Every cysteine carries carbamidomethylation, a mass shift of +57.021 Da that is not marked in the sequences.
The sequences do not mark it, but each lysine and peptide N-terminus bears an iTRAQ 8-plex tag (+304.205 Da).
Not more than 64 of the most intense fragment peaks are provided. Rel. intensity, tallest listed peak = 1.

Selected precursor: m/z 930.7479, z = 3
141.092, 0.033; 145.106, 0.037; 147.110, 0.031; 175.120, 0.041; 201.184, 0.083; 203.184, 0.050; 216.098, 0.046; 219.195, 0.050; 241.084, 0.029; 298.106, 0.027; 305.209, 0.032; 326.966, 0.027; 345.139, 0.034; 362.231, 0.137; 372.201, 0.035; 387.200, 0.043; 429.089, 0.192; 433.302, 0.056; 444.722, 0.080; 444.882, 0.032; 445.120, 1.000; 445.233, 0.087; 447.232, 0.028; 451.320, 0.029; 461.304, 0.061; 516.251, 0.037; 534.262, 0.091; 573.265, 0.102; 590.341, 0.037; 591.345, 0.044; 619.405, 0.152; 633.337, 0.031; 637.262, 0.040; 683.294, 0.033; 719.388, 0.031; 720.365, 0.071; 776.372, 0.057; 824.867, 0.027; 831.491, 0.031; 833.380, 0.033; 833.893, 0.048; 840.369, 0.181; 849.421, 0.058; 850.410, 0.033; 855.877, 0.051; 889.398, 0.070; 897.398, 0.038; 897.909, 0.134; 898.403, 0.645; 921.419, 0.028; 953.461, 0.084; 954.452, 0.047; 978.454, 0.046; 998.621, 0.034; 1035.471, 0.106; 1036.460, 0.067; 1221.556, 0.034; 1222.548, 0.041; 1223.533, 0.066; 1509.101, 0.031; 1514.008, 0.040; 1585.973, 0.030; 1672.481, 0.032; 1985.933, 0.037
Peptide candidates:
- GTM(ox)DDISQEEGGSQGEESVSGSQR 90%
PTMs: oxidation on M3; Molecular formula: C101[13C]7H176N33[15N]O50S; Error: +0.7 ppm; Matched intensity: 26%; Bonds covered: 11 of 23; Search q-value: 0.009; Measured neutral mass: 2789.222 Da; Order not fixed by the main ion series: T2-D5, S7-Q14, G21-Q23
Labelled peaks: y1 (175.12) | whole tag (305.21) | internal SQE (345.14) | b1 (362.23) | y3-H2O (372.20) | y4 (447.23) | y5-H2O (516.25) | y5 (534.26) | y11-H2O 2+ (573.27) | y6 (633.34) | y7 (720.37) | b5-CH4SO (776.37) | b5 (840.37) | y8 (849.42) | y8 M+1 (850.41) | b6 (953.46) | b6 M+1 (954.45) | y9 (978.45) | y10 (1035.47) | y10 M+1 (1036.46)

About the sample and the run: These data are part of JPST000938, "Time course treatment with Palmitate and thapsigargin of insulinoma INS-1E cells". This sample is of Rattus rattus origin. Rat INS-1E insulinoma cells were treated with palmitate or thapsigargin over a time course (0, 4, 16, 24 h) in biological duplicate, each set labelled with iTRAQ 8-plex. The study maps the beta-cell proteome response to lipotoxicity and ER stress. Experimental condition: material: INS-1E insulinoma cells; strain: INS-1E. Proteins were cut into peptides with trypsin. Spectra were acquired by HCD fragmentation; the instrument was LTQ Orbitrap Velos.